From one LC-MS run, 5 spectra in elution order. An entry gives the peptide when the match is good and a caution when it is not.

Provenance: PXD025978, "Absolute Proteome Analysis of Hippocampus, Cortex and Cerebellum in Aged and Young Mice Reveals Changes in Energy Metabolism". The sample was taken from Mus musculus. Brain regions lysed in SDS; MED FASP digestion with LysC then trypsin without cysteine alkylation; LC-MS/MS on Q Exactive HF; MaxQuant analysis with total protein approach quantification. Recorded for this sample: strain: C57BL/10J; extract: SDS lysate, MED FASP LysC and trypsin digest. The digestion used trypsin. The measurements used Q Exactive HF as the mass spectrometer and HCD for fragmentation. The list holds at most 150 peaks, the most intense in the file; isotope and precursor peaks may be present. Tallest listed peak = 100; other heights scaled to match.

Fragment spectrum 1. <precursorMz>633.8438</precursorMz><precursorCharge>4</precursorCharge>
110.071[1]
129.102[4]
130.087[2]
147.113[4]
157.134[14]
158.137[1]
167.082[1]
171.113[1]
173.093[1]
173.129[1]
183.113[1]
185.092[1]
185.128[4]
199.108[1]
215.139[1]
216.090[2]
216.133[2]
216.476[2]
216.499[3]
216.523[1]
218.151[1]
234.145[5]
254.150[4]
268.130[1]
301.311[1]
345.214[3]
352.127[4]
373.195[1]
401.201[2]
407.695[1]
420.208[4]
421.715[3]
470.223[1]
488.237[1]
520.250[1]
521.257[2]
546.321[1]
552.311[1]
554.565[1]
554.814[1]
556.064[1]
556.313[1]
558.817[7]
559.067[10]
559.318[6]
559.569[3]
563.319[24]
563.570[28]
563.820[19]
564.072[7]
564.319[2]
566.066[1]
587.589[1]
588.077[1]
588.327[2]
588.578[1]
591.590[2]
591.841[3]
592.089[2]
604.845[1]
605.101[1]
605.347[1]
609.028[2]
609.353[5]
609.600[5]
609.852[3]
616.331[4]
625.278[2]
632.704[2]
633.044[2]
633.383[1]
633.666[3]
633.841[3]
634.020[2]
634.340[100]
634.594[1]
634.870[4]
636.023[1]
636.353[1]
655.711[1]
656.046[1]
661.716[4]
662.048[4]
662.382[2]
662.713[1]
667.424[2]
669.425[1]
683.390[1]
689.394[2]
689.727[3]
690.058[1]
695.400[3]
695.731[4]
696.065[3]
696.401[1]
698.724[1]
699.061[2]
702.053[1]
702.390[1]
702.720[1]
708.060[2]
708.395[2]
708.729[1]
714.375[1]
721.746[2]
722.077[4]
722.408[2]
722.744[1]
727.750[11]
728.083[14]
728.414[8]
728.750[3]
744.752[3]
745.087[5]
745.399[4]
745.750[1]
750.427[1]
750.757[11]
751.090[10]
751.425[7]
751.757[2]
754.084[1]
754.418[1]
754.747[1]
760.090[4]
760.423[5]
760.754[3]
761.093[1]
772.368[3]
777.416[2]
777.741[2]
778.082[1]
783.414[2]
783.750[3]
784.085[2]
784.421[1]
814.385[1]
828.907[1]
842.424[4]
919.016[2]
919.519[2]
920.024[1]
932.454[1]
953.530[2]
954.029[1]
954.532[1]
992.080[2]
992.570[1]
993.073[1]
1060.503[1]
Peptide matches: {"AIS(+79.97)PTSATSSGRTPLTRVPVKPTK": 0.80, "something unlisted": 0.20}
Interpreted peaks: y1-H2O+ at 129.102; y1-NH3+ at 130.087; y1+ at 147.113; a2+ at 157.134; a2+ M+1 at 158.137; b2+ at 185.128; b3-H3PO4+ at 254.150; y3+ at 345.214; b3+ at 352.127; y17+++ at 609.028; parent-H3PO4++++ at 609.353; parent-H3PO4++++ M+1 at 609.600; parent-H3PO4++++ M+2 at 609.852; parent++++ at 633.841; y19+++ at 661.716; y19+++ M+1 at 662.048; y19+++ M+2 at 662.382; y19+++ M+3 at 662.713; y6+ at 669.425; y20+++ at 695.400; y20+++ M+1 at 695.731; y20+++ M+2 at 696.065; y20+++ M+3 at 696.401; y21+++ at 727.750; y21+++ M+1 at 728.083; y21+++ M+2 at 728.414; y21+++ M+3 at 728.750; y22+++ at 783.414; y22+++ M+1 at 783.750; y22+++ M+2 at 784.085; y22+++ M+3 at 784.421; y19++ at 992.080

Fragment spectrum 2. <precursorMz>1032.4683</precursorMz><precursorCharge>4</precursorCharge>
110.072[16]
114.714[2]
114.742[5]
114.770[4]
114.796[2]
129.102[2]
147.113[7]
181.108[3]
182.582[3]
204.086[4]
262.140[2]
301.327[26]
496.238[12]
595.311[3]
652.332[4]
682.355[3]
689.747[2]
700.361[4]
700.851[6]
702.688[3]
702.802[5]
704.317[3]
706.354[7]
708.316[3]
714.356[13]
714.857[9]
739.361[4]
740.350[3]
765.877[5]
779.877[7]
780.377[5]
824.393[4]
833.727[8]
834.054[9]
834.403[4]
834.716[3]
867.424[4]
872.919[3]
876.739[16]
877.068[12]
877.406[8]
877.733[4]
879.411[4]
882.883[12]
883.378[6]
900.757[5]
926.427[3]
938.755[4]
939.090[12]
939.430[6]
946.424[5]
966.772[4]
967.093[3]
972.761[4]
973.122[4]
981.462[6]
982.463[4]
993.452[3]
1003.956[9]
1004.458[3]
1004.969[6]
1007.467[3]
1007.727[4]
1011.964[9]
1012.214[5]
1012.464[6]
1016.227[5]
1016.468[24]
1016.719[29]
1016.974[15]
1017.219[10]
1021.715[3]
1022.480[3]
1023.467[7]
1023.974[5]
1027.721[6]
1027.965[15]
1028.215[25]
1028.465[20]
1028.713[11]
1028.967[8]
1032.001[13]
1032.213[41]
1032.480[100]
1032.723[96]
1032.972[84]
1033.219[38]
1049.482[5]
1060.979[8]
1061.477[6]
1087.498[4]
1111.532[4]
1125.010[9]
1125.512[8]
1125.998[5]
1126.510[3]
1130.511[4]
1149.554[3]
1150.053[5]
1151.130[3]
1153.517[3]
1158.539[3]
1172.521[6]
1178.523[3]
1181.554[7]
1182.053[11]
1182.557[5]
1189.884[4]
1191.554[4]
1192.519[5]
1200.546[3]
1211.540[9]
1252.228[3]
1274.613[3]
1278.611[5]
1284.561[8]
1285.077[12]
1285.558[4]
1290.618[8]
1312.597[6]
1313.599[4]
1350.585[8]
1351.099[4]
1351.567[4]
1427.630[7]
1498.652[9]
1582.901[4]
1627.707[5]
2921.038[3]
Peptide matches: {"TGTLTQNRM(+15.99)TVAHMWFDNQIHEADTTENQSGVSFDK with an M+1 precursor": 0.65, "TGTLTQNRM(+15.99)TVAHMWFDN(+0.98)QIHEADTTENQSGVSFDK": 0.20}
Interpreted peaks (top candidate): imm. H at 110.072; y1-H2O+ at 129.102; y1+ at 147.113; y2+ at 262.140; y4+ at 496.238; y5+ at 595.311; y6+ at 652.332; b13++ at 714.356; b13++ M+1 at 714.857; y7+ at 739.361; b14++ at 779.877; b14++ M+1 at 780.377; b21+++ at 833.727; b21+++ M+1 at 834.054; y8+ at 867.424; b15++ at 872.919; b22+++ at 876.739; b22+++ M+1 at 877.068; b22+++ M+2 at 877.406; b22+++ M+3 at 877.733; y16++ at 882.883; y16++ M+1 at 883.378; b24+++ at 938.755; b24+++ M+1 at 939.090; b24+++ M+2 at 939.430; y9+ at 981.462; y9+ M+1 at 982.463; b17++ at 1003.956; b17++ M+1 at 1004.458; b17++ M+2 at 1004.969; parent-CH4SO++++ at 1016.227; parent-H2O++++ at 1027.721; parent-NH3++++ at 1027.965; parent-NH3++++ M+1 at 1028.215; parent-NH3++++ M+2 at 1028.465; parent-NH3++++ M+3 at 1028.713; b18++ at 1060.979; b18++ M+1 at 1061.477; b19++ at 1125.010; b19++ M+1 at 1125.512; b20++ at 1181.554; b20++ M+1 at 1182.053; b20++ M+2 at 1182.557; y11+ at 1211.540; y22++ at 1284.561; y12+ at 1312.597; y12+ M+1 at 1313.599; y13+ at 1427.630; y14+ at 1498.652; y15+ at 1627.707

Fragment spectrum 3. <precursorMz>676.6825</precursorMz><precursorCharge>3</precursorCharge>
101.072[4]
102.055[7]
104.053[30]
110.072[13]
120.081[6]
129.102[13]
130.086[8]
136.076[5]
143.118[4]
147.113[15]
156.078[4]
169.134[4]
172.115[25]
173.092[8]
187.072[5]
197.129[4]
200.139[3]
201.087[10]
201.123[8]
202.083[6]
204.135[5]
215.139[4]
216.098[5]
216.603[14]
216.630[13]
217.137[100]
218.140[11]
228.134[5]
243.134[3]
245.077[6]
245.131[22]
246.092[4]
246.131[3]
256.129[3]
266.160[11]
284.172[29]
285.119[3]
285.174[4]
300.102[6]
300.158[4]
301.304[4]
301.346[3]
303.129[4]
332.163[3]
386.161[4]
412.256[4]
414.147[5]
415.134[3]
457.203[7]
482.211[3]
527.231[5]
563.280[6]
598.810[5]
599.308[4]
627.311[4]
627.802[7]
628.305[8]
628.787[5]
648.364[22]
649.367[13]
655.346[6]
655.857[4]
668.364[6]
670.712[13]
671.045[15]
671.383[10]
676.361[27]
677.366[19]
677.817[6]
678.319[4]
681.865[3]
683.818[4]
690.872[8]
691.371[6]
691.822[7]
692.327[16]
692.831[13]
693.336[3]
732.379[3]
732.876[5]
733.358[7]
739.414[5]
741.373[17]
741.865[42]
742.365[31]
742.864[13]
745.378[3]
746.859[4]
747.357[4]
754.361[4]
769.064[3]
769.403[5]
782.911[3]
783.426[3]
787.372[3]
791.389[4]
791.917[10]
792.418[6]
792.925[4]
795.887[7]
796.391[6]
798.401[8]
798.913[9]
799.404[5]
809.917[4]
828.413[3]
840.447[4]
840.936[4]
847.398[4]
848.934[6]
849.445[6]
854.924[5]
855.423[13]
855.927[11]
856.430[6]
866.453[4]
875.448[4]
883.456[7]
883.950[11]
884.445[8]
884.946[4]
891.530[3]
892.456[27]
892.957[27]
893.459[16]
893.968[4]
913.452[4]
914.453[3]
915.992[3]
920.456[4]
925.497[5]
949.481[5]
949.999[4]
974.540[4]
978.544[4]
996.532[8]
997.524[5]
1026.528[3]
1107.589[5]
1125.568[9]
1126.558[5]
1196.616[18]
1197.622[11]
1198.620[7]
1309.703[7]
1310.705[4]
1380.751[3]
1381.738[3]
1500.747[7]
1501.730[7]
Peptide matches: {"MLSNTTAIAEAWARLDHK": 0.99}
Backbone bonds with an ion: 12 of 17
Interpreted peaks: imm. E at 102.055; imm. M at 104.053; imm. H at 110.072; y1-H2O+ at 129.102; y1-NH3+ at 130.086; y1+ at 147.113; internal TA at 173.092; internal AE at 201.087; internal LS at 201.123; internal SN at 202.083; internal NT at 216.098; a2+ at 217.137; a2+ M+1 at 218.140; b2+ at 245.131; y2-H2O+ at 266.160; y2+ at 284.172; internal SNT-H2O at 285.119; y2+ M+1 at 285.174; internal SNT at 303.129; b3+ at 332.163; y10++ at 598.810; y10++ M+1 at 599.308; y11++ at 655.346; y12-H2O++ at 681.865; y12++ at 690.872; y12++ M+1 at 691.371; y13-H2O++ at 732.379; y13-NH3++ at 732.876; y6+ at 739.414; y14-H2O++ at 782.911; y14++ at 791.917; y14++ M+1 at 792.418; y14++ M+2 at 792.925; y15++ at 848.934; y16-H2O++ at 883.456; y16-NH3++ at 883.950; y16-NH3++ M+1 at 884.445; y16-NH3++ M+2 at 884.946; y16++ at 892.456; y16++ M+1 at 892.957; y16++ M+2 at 893.459; y16++ M+3 at 893.968; y7+ at 925.497; y8+ at 996.532; y9+ at 1125.568; y10+ at 1196.616; y10+ M+1 at 1197.622; y10+ M+2 at 1198.620; y11+ at 1309.703; y11+ M+1 at 1310.705; y12+ at 1380.751

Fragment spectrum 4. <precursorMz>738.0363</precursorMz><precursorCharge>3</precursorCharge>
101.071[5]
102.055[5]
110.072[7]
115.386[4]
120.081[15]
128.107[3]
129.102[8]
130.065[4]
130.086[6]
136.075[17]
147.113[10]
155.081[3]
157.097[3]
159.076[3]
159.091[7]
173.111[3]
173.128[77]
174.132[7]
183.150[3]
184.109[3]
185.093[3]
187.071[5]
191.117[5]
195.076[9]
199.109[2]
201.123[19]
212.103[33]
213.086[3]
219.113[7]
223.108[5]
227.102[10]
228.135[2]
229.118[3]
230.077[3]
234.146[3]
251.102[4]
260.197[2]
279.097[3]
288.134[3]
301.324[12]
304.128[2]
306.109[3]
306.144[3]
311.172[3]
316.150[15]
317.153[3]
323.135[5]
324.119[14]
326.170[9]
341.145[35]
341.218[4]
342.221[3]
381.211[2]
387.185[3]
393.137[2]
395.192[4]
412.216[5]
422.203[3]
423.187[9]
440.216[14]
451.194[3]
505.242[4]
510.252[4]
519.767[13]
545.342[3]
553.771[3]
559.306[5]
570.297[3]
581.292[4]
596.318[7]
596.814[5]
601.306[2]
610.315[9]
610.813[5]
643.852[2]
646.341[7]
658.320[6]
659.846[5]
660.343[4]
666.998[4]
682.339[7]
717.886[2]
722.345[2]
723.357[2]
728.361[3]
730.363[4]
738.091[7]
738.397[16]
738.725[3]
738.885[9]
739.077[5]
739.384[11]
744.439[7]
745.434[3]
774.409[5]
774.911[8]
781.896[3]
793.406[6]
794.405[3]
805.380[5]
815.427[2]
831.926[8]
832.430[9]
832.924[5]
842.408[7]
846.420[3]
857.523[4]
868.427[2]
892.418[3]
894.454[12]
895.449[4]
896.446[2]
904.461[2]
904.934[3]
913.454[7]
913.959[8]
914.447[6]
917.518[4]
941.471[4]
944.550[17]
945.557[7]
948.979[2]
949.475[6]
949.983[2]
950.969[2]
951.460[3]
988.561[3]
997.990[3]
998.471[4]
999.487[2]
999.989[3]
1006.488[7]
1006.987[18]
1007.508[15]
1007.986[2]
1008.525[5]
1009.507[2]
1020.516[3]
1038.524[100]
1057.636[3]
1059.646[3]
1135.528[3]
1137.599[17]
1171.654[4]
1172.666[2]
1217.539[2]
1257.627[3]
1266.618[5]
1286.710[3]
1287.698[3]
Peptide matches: {"SIDAYDNFDNISLAQRLEK": 0.99}
Backbone bonds with an ion: 12 of 18
Interpreted peaks: imm. Q at 101.071; imm. E at 102.055; imm. F at 120.081; y1-H2O+ at 129.102; y1-NH3+ at 130.086; imm. Y at 136.075; y1+ at 147.113; a2+ at 173.128; a2+ M+1 at 174.132; b2+ at 201.123; b3+ at 316.150; b3+ M+1 at 317.153; b4+ at 387.185; internal YDN at 393.137; y4+ at 545.342; y11++ at 643.852; y6+ at 744.439; y13++ at 774.409; y13++ M+1 at 774.911; y14++ at 831.926; y14++ M+1 at 832.430; y7+ at 857.523; y15++ at 913.454; y15++ M+1 at 913.959; y8+ at 944.550; y8+ M+1 at 945.557; y16++ at 948.979; y17++ at 1006.488; y9+ at 1057.636; y11+ at 1286.710

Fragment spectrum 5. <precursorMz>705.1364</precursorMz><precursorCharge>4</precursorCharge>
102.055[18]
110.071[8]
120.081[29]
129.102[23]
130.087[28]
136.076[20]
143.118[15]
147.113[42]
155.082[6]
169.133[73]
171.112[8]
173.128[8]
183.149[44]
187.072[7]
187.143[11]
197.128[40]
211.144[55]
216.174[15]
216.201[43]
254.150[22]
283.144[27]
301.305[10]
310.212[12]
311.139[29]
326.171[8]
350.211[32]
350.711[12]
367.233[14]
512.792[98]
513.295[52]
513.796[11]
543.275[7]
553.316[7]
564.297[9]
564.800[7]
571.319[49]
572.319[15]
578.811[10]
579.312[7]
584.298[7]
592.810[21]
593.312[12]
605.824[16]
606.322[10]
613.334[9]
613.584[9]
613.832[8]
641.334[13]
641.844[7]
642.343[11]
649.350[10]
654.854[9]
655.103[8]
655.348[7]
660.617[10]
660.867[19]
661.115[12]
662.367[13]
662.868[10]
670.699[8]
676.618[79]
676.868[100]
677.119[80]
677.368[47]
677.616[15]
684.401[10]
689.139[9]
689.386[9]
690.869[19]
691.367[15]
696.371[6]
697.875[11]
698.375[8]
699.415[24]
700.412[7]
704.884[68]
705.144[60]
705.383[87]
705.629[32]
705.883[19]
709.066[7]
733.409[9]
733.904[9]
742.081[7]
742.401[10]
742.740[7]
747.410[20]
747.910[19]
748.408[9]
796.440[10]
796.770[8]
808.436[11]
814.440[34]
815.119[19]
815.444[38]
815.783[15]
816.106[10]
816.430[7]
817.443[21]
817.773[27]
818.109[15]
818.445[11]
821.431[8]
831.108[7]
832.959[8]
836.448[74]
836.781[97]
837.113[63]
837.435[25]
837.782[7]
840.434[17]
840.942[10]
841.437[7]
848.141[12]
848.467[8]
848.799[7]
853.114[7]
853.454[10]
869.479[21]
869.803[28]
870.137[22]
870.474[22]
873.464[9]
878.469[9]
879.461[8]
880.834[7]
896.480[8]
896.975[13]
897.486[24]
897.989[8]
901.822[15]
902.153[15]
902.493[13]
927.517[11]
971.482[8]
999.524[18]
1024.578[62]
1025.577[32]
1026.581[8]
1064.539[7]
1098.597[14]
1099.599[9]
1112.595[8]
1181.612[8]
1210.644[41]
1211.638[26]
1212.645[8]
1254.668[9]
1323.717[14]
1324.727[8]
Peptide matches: {"IPVGPETLGRIM(+15.99)NVIGEPIDERGPIK with an M+1 precursor": 0.85, "something unlisted": 0.15}
Backbone bonds with an ion: 15 of 25
Interpreted peaks: imm. E at 102.055; y1-H2O+ at 129.102; y1-NH3+ at 130.087; y1+ at 147.113; a2+ at 183.149; b2+ at 211.144; internal PVG at 254.150; b3+ at 310.212; internal PID at 326.171; y6++ at 350.211; y6++ M+1 at 350.711; b4+ at 367.233; y9++ at 512.792; y9++ M+1 at 513.295; y9++ M+2 at 513.796; y11++ at 605.824; y11++ M+1 at 606.322; y12++ at 662.367; y12++ M+1 at 662.868; y18+++ at 670.699; y25++++ at 676.618; y25++++ M+1 at 676.868; y25++++ M+2 at 677.119; y25++++ M+3 at 677.368; b13++ at 697.875; b13++ M+1 at 698.375; y6+ at 699.415; y6+ M+1 at 700.412; parent++++ at 704.884; y20+++ at 742.081; b14++ at 747.410; b14++ M+1 at 747.910; b14++ M+2 at 748.408; y7+ at 814.440; y7+ M+1 at 815.444; y22+++ at 817.443; y22+++ M+1 at 817.773; y22+++ M+2 at 818.109; y22+++ M+3 at 818.445; y23+++ at 836.448; y23+++ M+1 at 836.781; y23+++ M+2 at 837.113; b24+++ at 853.114; b24+++ M+1 at 853.454; y24+++ at 869.479; b17++ at 896.975; y25+++ at 901.822; y25+++ M+1 at 902.153; y25+++ M+2 at 902.493; y8+ at 927.517; y9+ at 1024.578; y9+ M+1 at 1025.577; y9+ M+2 at 1026.581; y11+ at 1210.644; y11+ M+1 at 1211.638; y11+ M+2 at 1212.645; y12+ at 1323.717; y12+ M+1 at 1324.727